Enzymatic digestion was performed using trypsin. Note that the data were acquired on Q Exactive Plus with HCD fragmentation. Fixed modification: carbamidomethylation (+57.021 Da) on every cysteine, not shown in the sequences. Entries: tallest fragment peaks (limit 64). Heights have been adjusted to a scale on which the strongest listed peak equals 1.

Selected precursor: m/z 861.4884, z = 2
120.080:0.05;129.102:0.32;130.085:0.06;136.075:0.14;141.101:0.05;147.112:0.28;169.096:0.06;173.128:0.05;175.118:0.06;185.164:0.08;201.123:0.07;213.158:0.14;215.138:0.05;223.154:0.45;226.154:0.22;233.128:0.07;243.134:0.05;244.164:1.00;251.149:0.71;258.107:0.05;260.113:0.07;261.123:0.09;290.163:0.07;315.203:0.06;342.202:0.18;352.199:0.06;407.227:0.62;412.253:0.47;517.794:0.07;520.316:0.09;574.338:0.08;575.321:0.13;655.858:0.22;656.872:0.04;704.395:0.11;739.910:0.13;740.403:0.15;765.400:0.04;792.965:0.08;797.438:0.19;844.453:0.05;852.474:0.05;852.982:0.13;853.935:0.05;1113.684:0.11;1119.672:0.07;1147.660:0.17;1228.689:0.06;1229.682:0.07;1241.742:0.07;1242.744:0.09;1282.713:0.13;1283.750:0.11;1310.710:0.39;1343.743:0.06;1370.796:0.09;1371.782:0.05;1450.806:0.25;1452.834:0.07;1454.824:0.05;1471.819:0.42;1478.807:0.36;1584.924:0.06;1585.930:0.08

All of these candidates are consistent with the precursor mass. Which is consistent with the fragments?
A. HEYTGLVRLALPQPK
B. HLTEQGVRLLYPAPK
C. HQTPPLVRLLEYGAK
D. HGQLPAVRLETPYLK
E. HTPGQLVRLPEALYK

(B)
b and y ions with a match: 6 for A, 22 for B, 3 for C, 5 for D and 4 for E.

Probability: 99%
Fragment annotation: 129.102: y1-H2O; 130.085: y1-NH3; 136.075: Imm-Y; 141.101: internal-PA-CO; 147.112: y1; 169.096: internal-PA; 215.138: internal-LT; 223.154: a2; 226.154: y2-H2O; 233.128: internal-YP-CO; 244.164: y2; 251.149: b2; 258.107: internal-EQ; 261.123: internal-YP; 315.203: y3; 352.199: b3; 412.253: y4; 517.794: b9^2; 520.316: y9-NH3^2; 574.338: b10^2; 575.321: y5; 655.858: b11^2; 704.395: b12^2; 739.910: b13^2; 765.400: b7; 792.965: y14^2; 852.474: precursor-H2O^2; 852.982: precursor-NH3^2; 1113.684: y10; 1119.672: a10; 1147.660: b10; 1241.742: y11; 1242.744: y11 iso1; 1310.710: b11; 1370.796: y12; 1454.824: y13-NH3; 1471.819: y13; 1478.807: b13; 1584.924: y14; 1585.930: y14 iso1